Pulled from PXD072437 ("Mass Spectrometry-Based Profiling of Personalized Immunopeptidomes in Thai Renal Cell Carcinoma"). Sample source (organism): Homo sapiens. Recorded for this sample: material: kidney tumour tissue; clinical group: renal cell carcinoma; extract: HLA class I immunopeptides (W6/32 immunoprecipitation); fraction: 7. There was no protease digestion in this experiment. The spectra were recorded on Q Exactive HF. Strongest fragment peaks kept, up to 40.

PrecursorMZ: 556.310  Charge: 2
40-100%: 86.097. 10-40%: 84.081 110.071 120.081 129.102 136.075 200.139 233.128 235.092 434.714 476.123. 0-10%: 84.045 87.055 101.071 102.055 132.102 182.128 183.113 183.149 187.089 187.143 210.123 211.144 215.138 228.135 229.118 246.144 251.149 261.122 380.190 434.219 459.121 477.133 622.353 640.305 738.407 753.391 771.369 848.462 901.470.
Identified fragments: 132.102 (y1 +L); 246.144 (y2 +N); 738.407 (y6); 901.470 (y7 +Y); 211.144 (b2 +LP); 753.391 (b6); 228.135 (y2-H2O); 229.118 (y2-NH3); 848.462 (b7-H2O); 183.149 (a2); 233.128 (internal PY-CO); 251.149 (internal HL); 261.122 (internal PY); 380.190 (internal LEH); 640.305 (internal PYLEH); 84.045 (imm(E-H2O)); 86.097 (imm(L/I)); 87.055 (imm(N)); 102.055 (imm(E)); 110.071 (imm(H)); 136.075 (imm(Y))
Putative IDs: {"LPYLEHLNL": 0.98}
Mods: none
Elemental formula: C53H82N12O14
Bonds covered: 5 of 8
Order not fixed by the main ion series: L1-P2, L4-H6